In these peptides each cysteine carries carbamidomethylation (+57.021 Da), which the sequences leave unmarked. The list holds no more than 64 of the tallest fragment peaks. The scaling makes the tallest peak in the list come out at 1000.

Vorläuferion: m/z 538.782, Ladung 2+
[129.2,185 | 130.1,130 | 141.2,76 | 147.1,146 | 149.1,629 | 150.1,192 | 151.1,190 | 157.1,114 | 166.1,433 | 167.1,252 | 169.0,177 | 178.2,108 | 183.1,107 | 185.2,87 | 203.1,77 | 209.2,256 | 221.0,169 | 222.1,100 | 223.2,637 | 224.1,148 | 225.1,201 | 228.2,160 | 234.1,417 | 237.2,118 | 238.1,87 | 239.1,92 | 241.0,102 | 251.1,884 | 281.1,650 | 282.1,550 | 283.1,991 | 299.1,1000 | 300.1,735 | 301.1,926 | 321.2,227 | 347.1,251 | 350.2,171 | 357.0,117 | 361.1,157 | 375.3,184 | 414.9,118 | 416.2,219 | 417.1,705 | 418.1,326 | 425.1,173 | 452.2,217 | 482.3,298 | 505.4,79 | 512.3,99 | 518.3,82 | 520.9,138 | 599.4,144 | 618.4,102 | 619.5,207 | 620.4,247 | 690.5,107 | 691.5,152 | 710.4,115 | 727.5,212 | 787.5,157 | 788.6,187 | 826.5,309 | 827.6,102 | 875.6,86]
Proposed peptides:
1) LHVQFMSSK, 99%
Share of listed intensity explained: 23%
Bond coverage: 8 of 8
Source protein: glucan endo-1,6-beta-glucosidase (FOXG_02921, A0A0J9UID5)
Protein's organism: Fusarium oxysporum
Neutral mass: 1075.549 Da
Residues the ladder does not order: none
Fragment annotation: y1-H2O at 129.2; y1 at 147.1; a2 at 223.2; y2 at 234.1; b2 at 251.1; y3 at 321.2; b3 at 350.2; y4 at 452.2; y8++ at 482.3; y5 at 599.4; y6 at 727.5; y7 at 826.5; y7 M+1 at 827.6

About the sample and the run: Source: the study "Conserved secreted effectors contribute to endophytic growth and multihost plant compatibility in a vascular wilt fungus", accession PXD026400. The biological source of the sample is Fusarium oxysporum f. sp. lycopersici 4287. Apoplastic fluid or culture filtrate concentrated on 3 kDa cutoff Amicon columns, separated by SDS-PAGE, gel pieces excised and in-gel trypsin digested; LC-MS/MS on LTQ Orbitrap Elite. Conditions of this sample: strain: 4287; extract: secreted proteins, 3 kDa cutoff concentrate, in-gel trypsin digest. enzyme=trypsin. Instrument = LTQ Orbitrap Elite. Fragment tolerance: 0.5 m/z.